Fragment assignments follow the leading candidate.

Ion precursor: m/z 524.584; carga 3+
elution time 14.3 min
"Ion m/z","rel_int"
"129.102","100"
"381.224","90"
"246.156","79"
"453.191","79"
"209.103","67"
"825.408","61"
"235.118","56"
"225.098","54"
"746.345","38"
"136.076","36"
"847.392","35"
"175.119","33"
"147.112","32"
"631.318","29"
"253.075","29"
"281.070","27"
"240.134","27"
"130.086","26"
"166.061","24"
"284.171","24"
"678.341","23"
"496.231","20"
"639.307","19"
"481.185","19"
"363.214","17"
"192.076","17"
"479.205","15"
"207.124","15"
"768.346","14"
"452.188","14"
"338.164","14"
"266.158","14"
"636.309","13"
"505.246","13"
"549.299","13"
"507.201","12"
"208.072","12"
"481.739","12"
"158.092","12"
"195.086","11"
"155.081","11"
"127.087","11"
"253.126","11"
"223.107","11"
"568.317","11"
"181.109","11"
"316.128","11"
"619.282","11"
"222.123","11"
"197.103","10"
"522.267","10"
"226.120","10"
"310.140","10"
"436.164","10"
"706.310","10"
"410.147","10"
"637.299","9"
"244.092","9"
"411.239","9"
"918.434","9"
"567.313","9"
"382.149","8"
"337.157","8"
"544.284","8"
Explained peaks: 147.112 -> y1 +K, 284.171 -> y2 +H, 381.224 -> y3 +P, 544.284 -> y4 +Y, 631.318 -> y5 +S, 746.345 -> y6 +D, 847.392 -> y7 +T, 918.434 -> y8 +A, 129.102 -> y1-H2O, 130.086 -> y1-NH3, 266.158 -> y2-H2O, 363.214 -> y3-H2O, 240.134 -> b2-H2O, 522.267 -> b5-H2O, 636.309 -> b6-H2O, 136.076 -> immonium Y
Interpretation: EKGPQNATDSYPHK
Conf.: 99%
Modified residues: none | Source protein: Pleiotropic regulator 1 (Plrg1, Q922V4) | Residues: 67-80 | Species: Mus musculus | Residues whose order the peaks leave open: E1-N6

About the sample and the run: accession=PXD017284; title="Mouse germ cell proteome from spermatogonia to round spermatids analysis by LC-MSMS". Sample source (organism): Mus musculus. The sample: material: male germ cells; time: round spermatids; fraction: fraction 1. Cleavage enzyme: trypsin. Instrument = Q Exactive HF; fragmentation = HCD.